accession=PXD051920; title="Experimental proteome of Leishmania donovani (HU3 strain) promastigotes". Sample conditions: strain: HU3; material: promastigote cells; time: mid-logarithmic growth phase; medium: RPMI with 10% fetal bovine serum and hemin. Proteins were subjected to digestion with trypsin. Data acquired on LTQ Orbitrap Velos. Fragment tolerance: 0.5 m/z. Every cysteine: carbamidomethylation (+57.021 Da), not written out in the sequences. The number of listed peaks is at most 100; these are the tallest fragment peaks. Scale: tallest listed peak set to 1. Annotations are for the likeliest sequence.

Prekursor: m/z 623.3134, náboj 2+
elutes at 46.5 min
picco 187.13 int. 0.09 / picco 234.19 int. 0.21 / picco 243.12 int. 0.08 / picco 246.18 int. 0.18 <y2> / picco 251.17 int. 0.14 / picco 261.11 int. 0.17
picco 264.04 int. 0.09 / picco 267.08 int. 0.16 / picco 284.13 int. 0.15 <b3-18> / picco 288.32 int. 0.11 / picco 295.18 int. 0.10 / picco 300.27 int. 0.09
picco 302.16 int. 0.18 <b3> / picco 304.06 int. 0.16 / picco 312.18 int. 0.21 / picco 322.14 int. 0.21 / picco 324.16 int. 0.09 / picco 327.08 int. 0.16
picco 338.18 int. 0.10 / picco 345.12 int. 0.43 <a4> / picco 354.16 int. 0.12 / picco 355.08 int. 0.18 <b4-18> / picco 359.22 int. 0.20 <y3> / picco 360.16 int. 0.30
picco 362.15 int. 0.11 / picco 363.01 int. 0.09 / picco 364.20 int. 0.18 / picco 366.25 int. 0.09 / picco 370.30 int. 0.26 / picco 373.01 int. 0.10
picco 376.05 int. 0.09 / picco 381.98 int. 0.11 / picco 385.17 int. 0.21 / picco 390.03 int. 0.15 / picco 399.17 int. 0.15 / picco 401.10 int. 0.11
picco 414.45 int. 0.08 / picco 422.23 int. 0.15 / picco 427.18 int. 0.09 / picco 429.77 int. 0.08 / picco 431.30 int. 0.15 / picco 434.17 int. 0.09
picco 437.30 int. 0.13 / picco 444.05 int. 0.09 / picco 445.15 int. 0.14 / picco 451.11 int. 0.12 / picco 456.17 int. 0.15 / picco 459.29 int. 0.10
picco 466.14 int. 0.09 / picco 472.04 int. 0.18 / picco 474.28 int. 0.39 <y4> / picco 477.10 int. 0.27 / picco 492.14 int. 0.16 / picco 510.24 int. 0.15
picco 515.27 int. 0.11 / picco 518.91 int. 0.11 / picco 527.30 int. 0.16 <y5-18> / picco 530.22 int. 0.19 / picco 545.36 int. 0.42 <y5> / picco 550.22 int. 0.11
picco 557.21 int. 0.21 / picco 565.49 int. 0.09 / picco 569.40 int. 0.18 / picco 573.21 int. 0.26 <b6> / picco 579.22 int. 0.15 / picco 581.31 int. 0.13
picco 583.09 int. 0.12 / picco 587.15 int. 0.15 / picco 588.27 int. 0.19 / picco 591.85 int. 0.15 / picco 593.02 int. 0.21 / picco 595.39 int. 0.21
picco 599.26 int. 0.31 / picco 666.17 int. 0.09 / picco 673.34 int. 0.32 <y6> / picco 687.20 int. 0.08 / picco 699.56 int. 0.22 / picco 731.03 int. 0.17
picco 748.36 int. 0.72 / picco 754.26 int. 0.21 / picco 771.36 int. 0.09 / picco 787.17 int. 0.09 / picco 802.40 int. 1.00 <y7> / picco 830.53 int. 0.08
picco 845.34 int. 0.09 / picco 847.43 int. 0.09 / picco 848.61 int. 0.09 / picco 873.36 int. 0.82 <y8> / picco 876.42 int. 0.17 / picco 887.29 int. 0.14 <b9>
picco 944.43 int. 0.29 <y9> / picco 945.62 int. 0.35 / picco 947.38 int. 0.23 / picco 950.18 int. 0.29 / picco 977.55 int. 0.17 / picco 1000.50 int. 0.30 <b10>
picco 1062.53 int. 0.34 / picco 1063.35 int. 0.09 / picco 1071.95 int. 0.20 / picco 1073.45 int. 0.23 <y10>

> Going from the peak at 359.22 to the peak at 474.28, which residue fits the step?
For a gap of 115.06, the match is aspartate (D), with residue mass 115.03.

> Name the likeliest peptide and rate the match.
TAEAAEQADLAR, probability 0.99